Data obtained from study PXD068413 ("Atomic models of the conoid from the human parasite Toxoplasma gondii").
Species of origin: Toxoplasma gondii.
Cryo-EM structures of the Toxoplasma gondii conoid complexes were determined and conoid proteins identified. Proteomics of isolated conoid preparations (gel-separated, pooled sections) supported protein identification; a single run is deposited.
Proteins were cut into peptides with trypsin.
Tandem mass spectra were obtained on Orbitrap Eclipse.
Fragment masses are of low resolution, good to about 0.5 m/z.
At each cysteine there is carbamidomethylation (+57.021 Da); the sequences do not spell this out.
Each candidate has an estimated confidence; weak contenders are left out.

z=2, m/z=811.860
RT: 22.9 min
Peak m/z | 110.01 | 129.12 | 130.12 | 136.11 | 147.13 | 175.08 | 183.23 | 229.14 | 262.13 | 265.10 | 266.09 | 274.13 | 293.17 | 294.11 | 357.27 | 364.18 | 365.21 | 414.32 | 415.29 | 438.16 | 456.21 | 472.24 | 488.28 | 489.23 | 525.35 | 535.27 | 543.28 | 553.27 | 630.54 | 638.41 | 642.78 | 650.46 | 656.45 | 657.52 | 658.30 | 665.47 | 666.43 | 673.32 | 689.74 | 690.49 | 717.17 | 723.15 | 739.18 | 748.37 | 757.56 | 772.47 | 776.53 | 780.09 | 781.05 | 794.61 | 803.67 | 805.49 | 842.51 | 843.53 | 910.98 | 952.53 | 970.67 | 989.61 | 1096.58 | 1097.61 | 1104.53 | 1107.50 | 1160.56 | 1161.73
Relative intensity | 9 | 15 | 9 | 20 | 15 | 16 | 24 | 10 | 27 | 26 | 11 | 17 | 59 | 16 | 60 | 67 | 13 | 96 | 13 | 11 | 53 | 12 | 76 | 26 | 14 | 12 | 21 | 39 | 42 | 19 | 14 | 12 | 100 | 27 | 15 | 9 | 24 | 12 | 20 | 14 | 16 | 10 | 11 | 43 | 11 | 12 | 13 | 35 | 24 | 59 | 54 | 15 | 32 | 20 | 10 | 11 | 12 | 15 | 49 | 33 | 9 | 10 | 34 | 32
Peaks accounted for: 175.08 is y1, 262.13 is y2, 488.28 is y4, 656.45 is y6, 842.51 is y8, 989.61 is y9, 1160.56 is y11, 630.54 is y12²⁺, 293.17 is b2, 364.18 is b3, 638.41 is y6-H2O, 265.10 is a2, 1107.50 is a11, 365.21 is b3 M+1, 489.23 is y4 M+1, 657.52 is y6 M+1, 843.53 is y8 M+1
Leading candidate: YEAVGNM(ox)GEPAPESR
Conf.: 99%
Alternative assignments: none
Monoisotopic mass: 1621.7042 Da; Share of listed intensity explained: 37%; Bond coverage: 9 of 14; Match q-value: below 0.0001; Protein: Uncharacterized protein (TGME49_247050, S8EV82); Organism: Toxoplasma gondii; Neutral mass: 1621.705 Da; Order taken from the database: Y1-E2, G5-N6, G8-E9, P10-A11, P12-E13